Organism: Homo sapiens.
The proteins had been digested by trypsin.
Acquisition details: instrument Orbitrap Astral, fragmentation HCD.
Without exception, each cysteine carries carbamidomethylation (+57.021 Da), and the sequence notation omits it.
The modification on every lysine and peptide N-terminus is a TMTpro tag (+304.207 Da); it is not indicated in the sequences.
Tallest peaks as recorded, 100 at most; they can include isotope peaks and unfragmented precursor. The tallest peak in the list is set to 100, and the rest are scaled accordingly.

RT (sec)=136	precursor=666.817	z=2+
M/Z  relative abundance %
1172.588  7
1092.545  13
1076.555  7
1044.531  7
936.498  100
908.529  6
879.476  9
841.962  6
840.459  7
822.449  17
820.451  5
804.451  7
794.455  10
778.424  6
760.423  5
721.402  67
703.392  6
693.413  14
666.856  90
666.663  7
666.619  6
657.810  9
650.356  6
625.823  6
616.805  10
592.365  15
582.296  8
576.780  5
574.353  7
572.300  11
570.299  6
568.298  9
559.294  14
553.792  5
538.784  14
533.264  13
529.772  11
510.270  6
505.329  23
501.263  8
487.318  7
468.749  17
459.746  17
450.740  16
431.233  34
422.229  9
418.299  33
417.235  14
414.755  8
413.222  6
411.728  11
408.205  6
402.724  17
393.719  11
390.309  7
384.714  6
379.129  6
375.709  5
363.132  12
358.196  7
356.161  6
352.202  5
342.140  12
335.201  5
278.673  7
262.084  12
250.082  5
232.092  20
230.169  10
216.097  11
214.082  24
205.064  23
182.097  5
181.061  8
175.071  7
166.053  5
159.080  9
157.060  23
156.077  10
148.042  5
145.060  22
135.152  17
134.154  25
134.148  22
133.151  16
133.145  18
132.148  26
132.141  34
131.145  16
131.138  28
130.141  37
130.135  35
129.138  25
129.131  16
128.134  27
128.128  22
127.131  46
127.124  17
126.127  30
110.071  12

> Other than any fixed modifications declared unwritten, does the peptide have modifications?
Yep: oxidation on M8.

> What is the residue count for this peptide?
Number of residues: 11.

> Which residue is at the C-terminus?
S, that is, serine.

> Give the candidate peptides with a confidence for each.
LSSETGGM[Oxidation]GSS
Conf.: almost certain, 99%
Lower-ranked matches: none close

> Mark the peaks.
126.127 tag reporter; 127.124 tag reporter; 127.131 tag reporter; 128.128 tag reporter; 128.134 tag reporter; 129.131 tag reporter; 129.138 tag reporter; 130.135 tag reporter; 130.141 tag reporter; 131.138 tag reporter; 131.145 tag reporter; 132.141 tag reporter; 132.148 tag reporter; 133.145 tag reporter; 133.151 tag reporter; 134.148 tag reporter; 134.154 tag reporter; 135.152 tag reporter; 175.071 y_2-H2O; 216.097 int(TGG); 232.092 y_3-H2O; 262.084 int(GGM[Oxidation]); 363.132 int(TGGM[Oxidation]); 379.129 y_4-H2O; 390.309 a_1; 418.299 b_1; 487.318 b_2-H2O; 505.329 b_2; 574.353 b_3-H2O; 592.365 b_3; 657.810 precursor-H2O++; 693.413 a_4; 703.392 b_4-H2O; 721.402 b_4; 794.455 a_5; 804.451 b_5-H2O; 822.449 b_5; 879.476 b_6; 936.498 b_7; 1076.555 b_9-CH4SO

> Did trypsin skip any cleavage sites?
Count: 0.

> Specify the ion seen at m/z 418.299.
Ion b_1 is the peak at m/z 418.299: the first residue (L), charge 1+.